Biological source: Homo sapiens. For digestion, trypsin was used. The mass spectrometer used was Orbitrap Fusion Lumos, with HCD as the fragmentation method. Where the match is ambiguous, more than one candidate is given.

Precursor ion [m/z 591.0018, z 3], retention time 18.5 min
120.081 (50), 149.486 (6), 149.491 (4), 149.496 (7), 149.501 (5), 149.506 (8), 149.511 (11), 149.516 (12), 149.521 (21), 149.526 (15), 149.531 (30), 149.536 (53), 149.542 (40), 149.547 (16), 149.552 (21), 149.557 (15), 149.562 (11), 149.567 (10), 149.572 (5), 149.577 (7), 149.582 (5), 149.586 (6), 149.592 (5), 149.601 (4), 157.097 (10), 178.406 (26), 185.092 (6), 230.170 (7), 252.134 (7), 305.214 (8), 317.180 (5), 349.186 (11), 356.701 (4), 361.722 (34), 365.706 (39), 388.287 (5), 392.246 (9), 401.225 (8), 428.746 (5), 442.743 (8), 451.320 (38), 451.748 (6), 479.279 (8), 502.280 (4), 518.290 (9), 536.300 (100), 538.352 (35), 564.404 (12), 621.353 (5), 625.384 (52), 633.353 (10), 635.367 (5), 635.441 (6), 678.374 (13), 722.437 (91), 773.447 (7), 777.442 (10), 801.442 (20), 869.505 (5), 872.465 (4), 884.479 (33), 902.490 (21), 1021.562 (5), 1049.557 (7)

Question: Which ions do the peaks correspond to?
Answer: b3+ 536.30, y4+ 722.44, y3+ 625.38, immonium F 120.08, y1+ 451.32, y2+ 538.35, y4++ 361.72, b7-H2O+ 884.48, b7+ 902.49, b6+ 801.44, b4+ 633.35, internal-PS-CO 157.10, b3-H2O+ 518.29, b1+ 392.25, tag ion 305.21, b2+ 479.28, internal-GPP 252.13, a6+ 773.45, b8+ 1049.56, internal-PS 185.09, a8+ 1021.56, y5+ 869.51

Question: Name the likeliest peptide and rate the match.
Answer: [+304.2071]-SSGPPATFPSSK[+304.2071], 99%
Further peaks fit a co-eluting peptide: [+304.2071]-NTTGVTEEALK[+304.2071] [z=3] - y2+ 564.40, b3+ 621.35, y3+ 635.44, b4+ 678.37, b5+ 777.44